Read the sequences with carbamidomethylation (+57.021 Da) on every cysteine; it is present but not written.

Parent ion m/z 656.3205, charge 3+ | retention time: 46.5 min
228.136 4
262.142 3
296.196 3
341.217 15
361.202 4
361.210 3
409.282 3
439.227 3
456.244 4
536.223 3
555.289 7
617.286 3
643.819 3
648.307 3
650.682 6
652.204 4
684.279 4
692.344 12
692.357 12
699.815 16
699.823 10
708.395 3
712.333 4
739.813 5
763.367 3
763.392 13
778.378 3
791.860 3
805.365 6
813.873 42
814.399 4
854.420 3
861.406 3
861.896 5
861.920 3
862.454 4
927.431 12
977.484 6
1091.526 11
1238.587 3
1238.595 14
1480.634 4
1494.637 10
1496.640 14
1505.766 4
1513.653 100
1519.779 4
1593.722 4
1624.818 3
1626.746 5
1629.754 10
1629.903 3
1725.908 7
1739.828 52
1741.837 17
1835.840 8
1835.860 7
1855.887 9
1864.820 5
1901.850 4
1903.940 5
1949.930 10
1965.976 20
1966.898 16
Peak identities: 262.142: y(2) +DK, 361.210: y(3) +V, 555.289: y(5) +GH, 692.344: y(6) +H, 763.392: y(7) +A, 862.454: y(8) +V, 977.484: y(9) +D, 1091.526: y(10) +N, 1238.595: y(11) +F, 699.815: y(12)++ +C, 1513.653: y(13) +D, 1626.746: y(14) +L, 813.873: y(14)++, 1739.828: y(15) +I, 927.431: y(16)++ +N, 228.136: b(2) +IN, 341.217: b(3) +I, 1496.640: y(13)-NH3, 805.365: y(14)-NH3++, 861.406: y(15)-H2O++, 861.896: y(15)-NH3++, 1835.840: y(16)-H2O, 712.333: b(6)-NH3, 456.244: int. NILD, 536.223: int. LDCF
Proposed sequence: INILDCFNDVAHGHVDK (0.99)
Formula: C85H131N25O27S
Explained intensity: 62%
Cleavages seen: 14 of 16
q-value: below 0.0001
Order taken from the database: G13-H14, D16-K17

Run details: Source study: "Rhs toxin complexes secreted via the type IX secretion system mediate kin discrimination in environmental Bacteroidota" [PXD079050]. Organism: Chryseobacterium nematophagum. Cleavage enzyme: trypsin. Instrument for these spectra: timsTOF HT.